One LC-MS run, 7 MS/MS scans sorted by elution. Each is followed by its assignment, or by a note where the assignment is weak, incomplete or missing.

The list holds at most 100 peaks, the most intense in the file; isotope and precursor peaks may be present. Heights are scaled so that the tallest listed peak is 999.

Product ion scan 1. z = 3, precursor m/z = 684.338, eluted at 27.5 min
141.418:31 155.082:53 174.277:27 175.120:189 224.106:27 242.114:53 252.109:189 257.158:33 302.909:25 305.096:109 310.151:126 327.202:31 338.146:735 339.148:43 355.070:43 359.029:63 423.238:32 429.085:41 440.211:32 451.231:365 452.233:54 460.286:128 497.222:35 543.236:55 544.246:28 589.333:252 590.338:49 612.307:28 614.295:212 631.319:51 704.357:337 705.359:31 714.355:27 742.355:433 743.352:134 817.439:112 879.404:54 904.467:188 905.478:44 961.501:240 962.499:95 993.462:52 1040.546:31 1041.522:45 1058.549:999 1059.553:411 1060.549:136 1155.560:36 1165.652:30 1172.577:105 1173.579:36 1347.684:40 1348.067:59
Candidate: [+27.9949]-TAHIYQHNPGSIDESVVR
Chance of being right: 0.90
Identified fragments: 155.082 is internal-PG, 175.120 is y1, 242.114 is internal-PGS, 252.109 is internal-HN, 257.158 is y2-NH3, 310.151 is a3, 338.146 is b3, 339.148 is b3 isotope, 423.238 is a4, 440.211 is b7(2+), 451.231 is b4, 452.233 is b4 isotope, 460.286 is y4, 497.222 is b8(2+), 543.236 is internal-YQHN, 589.333 is y5, 590.338 is y5 isotope, 614.295 is b5, 704.357 is y6, 705.359 is y6 isotope, 714.355 is a6, 742.355 is b6, 817.439 is y7, 879.404 is b7, 904.467 is y8, 905.478 is y8 isotope, 961.501 is y9, 962.499 is y9 isotope, 993.462 is b8, 1040.546 is y10-H2O, 1041.522 is y10-NH3, 1058.549 is y10, 1059.553 is y10 isotope, 1060.549 is y10 2nd isotope, 1155.560 is y11-NH3, 1172.577 is y11, 1173.579 is y11 isotope

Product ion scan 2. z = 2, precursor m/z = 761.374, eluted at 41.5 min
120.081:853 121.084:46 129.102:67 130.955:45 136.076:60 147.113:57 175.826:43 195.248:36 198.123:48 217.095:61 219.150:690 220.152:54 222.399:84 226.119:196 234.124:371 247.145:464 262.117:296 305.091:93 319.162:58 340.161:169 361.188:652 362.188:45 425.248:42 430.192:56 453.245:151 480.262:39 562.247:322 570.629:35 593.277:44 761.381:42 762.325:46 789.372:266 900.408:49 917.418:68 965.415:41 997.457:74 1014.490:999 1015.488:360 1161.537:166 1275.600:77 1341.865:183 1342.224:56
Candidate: VFNFPQNIDQD[+57.0215]K
Chance of being right: 0.75
Identified fragments: 120.081 is imm F, 121.084 is imm F isotope, 129.102 is y1-H2O, 147.113 is y1, 198.123 is internal-PQ-CO, 219.150 is a2, 220.152 is a2 isotope, 226.119 is internal-PQ, 234.124 is internal-FN-CO, 247.145 is b2, 262.117 is internal-FN, 319.162 is y2, 340.161 is internal-PQN, 361.188 is b3, 362.188 is b3 isotope, 430.192 is y3-NH3, 453.245 is internal-PQNI, 562.247 is y4, 789.372 is y6, 900.408 is y7-NH3, 997.457 is y8-NH3, 1014.490 is y8, 1015.488 is y8 isotope, 1161.537 is y9, 1275.600 is y10

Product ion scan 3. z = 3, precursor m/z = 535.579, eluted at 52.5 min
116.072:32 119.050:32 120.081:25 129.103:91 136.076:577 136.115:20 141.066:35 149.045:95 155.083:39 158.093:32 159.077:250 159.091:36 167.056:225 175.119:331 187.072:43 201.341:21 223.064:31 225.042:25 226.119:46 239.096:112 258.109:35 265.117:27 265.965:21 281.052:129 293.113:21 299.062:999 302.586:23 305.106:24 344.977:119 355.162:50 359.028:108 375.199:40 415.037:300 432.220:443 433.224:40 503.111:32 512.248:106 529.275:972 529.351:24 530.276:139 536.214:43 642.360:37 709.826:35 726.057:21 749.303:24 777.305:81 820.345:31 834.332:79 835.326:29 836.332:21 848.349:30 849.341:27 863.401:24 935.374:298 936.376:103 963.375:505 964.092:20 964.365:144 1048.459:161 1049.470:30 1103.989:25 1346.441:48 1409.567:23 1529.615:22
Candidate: DAYELYGELPGAER plus a sodium ion in place of a proton (+21.982 Da), site not determined
Chance of being right: 0.90
Identified fragments: 136.076 is imm Y, 155.083 is internal-PG, 158.093 is y1-NH3, 159.077 is a2, 175.119 is y1, 187.072 is b2, 226.119 is internal-PGA, 258.109 is internal-GAE, 265.117 is internal-E[+21.9819]L, 355.162 is internal-PGAE, 375.199 is y3, 432.220 is y4, 433.224 is y4 isotope, 512.248 is y5-NH3, 529.275 is y5, 530.276 is y5 isotope, 642.360 is y6, 709.826 is y12(2+), 777.305 is b6, 834.332 is b7, 935.374 is a8, 936.376 is a8 isotope, 963.375 is b8

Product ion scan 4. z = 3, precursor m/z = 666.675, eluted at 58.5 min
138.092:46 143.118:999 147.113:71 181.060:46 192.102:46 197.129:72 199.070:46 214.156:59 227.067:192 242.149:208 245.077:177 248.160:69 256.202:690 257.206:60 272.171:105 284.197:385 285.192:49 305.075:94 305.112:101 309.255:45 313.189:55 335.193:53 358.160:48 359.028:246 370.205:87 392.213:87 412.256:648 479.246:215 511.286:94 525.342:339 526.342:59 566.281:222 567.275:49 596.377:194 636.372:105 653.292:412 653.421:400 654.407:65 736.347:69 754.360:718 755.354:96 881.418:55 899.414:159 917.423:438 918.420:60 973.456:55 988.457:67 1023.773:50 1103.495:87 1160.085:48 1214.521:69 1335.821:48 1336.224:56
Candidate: [+57.0215]-LLQLAGIEDAYTSSSGSTK
Chance of being right: 0.75
Identified fragments: 143.118 is a1, 147.113 is y1, 214.156 is internal-LQ-CO, 227.067 is internal-ED-H2O, 242.149 is internal-LQ, 245.077 is internal-ED, 248.160 is y2, 256.202 is a2, 257.206 is a2 isotope, 284.197 is b2, 313.189 is internal-QLA, 335.193 is y3, 358.160 is internal-IED, 392.213 is y4, 412.256 is b3, 479.246 is y5, 525.342 is b4, 526.342 is b4 isotope, 566.281 is y6, 596.377 is b5, 636.372 is b6-NH3, 736.347 is y8-H2O, 754.360 is y8, 899.414 is y9-H2O, 917.423 is y9, 918.420 is y9 isotope, 988.457 is y10, 1103.495 is y11, 1214.521 is y12-H2O

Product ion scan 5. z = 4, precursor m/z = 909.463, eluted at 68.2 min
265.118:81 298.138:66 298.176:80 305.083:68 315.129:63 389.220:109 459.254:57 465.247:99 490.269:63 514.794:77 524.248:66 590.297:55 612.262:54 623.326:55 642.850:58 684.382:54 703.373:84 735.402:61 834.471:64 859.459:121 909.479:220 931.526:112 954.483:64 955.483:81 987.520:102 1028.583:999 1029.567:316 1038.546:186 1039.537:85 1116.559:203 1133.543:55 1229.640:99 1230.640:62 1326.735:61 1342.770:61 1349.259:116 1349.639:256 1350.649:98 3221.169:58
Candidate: LFQTPPQ[+0.9840]AAPTTTPEAGAADAAAEGQLPPVLYNPTK
Chance of being right: 0.80
Competing matches: LFQTPPQAAPTTTPEAGAADAAAEGQLPPVLYNPTK picked at isotope +1 (0.10)
Identified fragments for the first candidate: 298.138 is internal-PQ[+0.9840]A, 315.129 is internal-EGQ, 389.220 is b3, 459.254 is y4, 490.269 is b4, 514.794 is y9(2+), 684.382 is b6, 735.402 is y6, 834.471 is y7, 931.526 is y8, 954.483 is y19-H2O(2+), 955.483 is b9, 1028.583 is y9, 1326.735 is y12

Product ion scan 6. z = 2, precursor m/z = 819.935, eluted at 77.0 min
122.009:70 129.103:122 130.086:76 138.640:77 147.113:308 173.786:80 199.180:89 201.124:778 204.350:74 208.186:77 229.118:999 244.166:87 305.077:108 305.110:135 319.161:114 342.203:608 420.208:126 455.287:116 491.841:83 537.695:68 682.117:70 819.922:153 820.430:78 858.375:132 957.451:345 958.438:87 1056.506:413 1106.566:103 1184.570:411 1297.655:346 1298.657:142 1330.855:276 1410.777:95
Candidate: DIILQVVSSEITGDK and a sodium ion in place of a proton (+21.982 Da), position not fixed by the fragments
Chance of being right: 0.90
Identified fragments: 129.103 is y1-H2O, 130.086 is y1-NH3, 147.113 is y1, 201.124 is a2, 229.118 is b2, 319.161 is y3, 342.203 is b3, 420.208 is y4, 455.287 is b4, 858.375 is y8, 957.451 is y9, 1056.506 is y10, 1106.566 is b10, 1184.570 is y11, 1297.655 is y12, 1298.657 is y12 isotope

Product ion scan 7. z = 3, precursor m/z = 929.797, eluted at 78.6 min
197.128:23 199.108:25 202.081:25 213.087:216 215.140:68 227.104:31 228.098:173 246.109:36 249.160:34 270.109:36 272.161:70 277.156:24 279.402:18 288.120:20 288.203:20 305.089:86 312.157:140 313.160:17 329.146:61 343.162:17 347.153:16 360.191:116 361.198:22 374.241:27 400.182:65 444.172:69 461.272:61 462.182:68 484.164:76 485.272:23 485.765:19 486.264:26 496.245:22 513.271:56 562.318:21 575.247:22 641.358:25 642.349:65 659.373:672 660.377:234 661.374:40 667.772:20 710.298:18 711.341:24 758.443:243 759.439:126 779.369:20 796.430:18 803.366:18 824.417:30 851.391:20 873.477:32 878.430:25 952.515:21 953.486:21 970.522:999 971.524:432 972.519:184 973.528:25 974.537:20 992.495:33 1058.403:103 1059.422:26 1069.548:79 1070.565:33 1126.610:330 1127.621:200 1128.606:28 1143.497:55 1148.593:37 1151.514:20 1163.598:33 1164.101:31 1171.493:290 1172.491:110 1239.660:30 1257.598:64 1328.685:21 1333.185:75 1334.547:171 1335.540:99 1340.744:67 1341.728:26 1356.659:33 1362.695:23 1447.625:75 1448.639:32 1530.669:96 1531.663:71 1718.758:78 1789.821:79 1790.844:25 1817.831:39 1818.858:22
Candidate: SSATDPESNFIYLTIGVPDVPTSNLK with a sodium ion in place of a proton (+21.982 Da); the site is not settled
Chance of being right: 0.90
Identified fragments: 197.128 is internal-VP, 199.108 is internal-PT, 202.081 is internal-SN, 213.087 is internal-DP, 215.140 is internal-LT, 228.098 is b3-H2O, 246.109 is b3, 249.160 is internal-IY-CO, 270.109 is internal-ATD-H2O, 272.161 is internal-TIG, 277.156 is internal-IY, 288.120 is internal-ATD, 312.157 is internal-VPD, 313.160 is internal-VPD isotope, 329.146 is b4-H2O, 347.153 is b4, 374.241 is y3, 400.182 is internal-PTSN, 444.172 is b5-H2O, 461.272 is y4, 462.182 is b5, 485.765 is y9(2+), 513.271 is internal-PTSNL, 562.318 is y5, 641.358 is y6-H2O, 642.349 is y6-NH3, 659.373 is y6, 660.377 is y6 isotope, 661.374 is y6 2nd isotope, 758.443 is y7, 873.477 is y8, 952.515 is y9-H2O, 953.486 is y9-NH3, 970.522 is y9, 971.524 is y9 isotope, 1058.403 is b10, 1126.610 is y11, 1127.621 is y11 isotope, 1143.497 is a11, 1163.598 is y21(2+), 1164.101 is y21(2+) isotope, 1171.493 is b11, 1172.491 is b11 isotope, 1334.547 is b12, 1335.540 is b12 isotope, 1340.744 is y13, 1447.625 is b13, 1448.639 is b13 isotope, 1530.669 is b14-H2O, 1531.663 is b14-H2O isotope, 1718.758 is b16, 1817.831 is b17

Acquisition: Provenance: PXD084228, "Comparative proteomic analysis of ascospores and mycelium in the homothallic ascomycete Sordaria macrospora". Source species: Sordaria macrospora. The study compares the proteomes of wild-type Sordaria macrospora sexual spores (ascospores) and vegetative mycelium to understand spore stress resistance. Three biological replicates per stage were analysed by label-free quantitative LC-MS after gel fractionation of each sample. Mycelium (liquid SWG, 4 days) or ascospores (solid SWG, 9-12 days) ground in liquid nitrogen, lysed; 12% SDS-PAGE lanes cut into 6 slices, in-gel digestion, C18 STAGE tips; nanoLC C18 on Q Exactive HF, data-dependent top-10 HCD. Experimental condition: genotype: wild type; medium: SWG medium. Digestion protease: trypsin. Acquisition: HCD on Q Exactive HF.